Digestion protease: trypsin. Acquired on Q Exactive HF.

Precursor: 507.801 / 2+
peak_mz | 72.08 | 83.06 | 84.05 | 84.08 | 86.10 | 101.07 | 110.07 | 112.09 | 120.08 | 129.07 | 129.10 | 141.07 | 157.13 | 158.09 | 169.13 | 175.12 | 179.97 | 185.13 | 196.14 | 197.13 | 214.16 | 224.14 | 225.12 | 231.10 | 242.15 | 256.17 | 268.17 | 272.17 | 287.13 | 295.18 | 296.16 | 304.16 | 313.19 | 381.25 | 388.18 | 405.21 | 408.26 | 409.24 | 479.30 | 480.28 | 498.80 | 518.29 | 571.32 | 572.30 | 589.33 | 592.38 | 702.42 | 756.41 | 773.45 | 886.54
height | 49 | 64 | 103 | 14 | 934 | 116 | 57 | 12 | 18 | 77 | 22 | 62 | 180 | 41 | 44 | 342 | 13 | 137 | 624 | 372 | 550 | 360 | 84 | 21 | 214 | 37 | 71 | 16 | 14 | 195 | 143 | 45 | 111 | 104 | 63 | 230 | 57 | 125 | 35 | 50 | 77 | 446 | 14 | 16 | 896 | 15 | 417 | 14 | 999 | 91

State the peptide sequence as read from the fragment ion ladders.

Neutral mass 1013.587 Da (precursor m/z 507.801, 2+).

Here is the y series, read from the C-terminus and starting from water plus a proton (19.018):
y1 175.12: +156.10 = R
y2 304.16: +129.04 = E
y3 405.21: +101.05 = T
y4 518.29: +113.08 = L/I
y5 589.33: +71.04 = A
y6 702.42: +113.09 = L/I
y7 773.45: +71.03 = A
y8 886.54: +113.09 = L/I
Delta mass, final y ion to intact peptide (MH+): 128.05 = Q

Reading from the N-terminal end, the b series starts at a proton (1.007):
b2 242.15: +241.14 = a gap, perhaps L/I + Q
b3 313.19: +71.04 = A

It matches QLALALTER, which is 1013.587 Da by calculation. The steps do not tell L from I, so the letters chosen there are not shown by the ladders.

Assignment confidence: confident, 99%
Explained peaks:
- y7, 773.45
- imm(L/I), 86.10
- y5, 589.33
- a2, 214.16
- y4, 518.29
- y6, 702.42
- b2-H2O, 224.14
- y1, 175.12
- y3, 405.21
- b2, 242.15
- b3-H2O, 295.18
- internal LA-CO, 157.13
- b3-NH3, 296.16
- internal LA, 185.13
- b4-NH3, 409.24
- a1, 101.07
- b3, 313.19
- imm(E-H2O), 84.05
- y8, 886.54
- b2-NH3, 225.12
- precursor-H2O++, 498.80
- y3-NH3, 388.18
- b4-H2O, 408.26
- b5-NH3, 480.28
- y2, 304.16
- y1-NH3, 158.09
- internal ALA, 256.17
- b5-H2O, 479.30
- internal TE, 231.10
- y5-NH3, 572.30
- b6-H2O, 592.38
- y5-H2O, 571.32
- y2-NH3, 287.13
- imm(R-NH3), 112.09